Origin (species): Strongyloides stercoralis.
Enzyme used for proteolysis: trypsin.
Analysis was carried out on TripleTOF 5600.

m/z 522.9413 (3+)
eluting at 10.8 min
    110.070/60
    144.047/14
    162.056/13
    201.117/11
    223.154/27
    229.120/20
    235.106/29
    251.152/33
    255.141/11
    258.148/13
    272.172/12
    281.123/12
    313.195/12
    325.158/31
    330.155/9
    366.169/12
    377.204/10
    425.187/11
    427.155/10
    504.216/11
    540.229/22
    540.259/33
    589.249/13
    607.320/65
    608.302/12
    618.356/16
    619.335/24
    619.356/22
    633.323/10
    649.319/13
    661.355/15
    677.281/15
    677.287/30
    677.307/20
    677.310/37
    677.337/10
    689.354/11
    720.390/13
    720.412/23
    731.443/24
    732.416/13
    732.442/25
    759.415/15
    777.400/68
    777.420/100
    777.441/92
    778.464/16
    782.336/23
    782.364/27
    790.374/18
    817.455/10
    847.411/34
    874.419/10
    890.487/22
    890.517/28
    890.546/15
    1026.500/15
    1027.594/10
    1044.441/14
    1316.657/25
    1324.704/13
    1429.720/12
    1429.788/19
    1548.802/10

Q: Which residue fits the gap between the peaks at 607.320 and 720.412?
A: Between the peaks lies a gap of 113.092, matching leucine or isoleucine (L/I), for which the residue mass is 113.084.

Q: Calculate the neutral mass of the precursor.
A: Neutral mass: 1565.802 Da; formula: (m/z − 1.00728) × 3.

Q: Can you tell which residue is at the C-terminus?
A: R = arginine.

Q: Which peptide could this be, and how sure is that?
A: HIDSSHLGISFTPR, confident

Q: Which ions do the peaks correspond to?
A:
272.172	y(2)+
607.320	y(5)+
720.412	y(6)+
777.420	y(7)+
890.517	y(8)+
1316.657	y(12)+
1429.720	y(13)+
251.152	b(2)+
677.307	b(6)+
790.374	b(7)+
847.411	b(8)+
255.141	y(2)-NH3+
759.415	y(7)-H2O+
330.155	b(6)-H2O++
223.154	a(2)+
427.155	int(DSSH)
110.070	H immonium

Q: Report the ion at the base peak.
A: That's y(7)+ at m/z 777.420, in other words the last 7 residues (GISFTPR), charge 1+.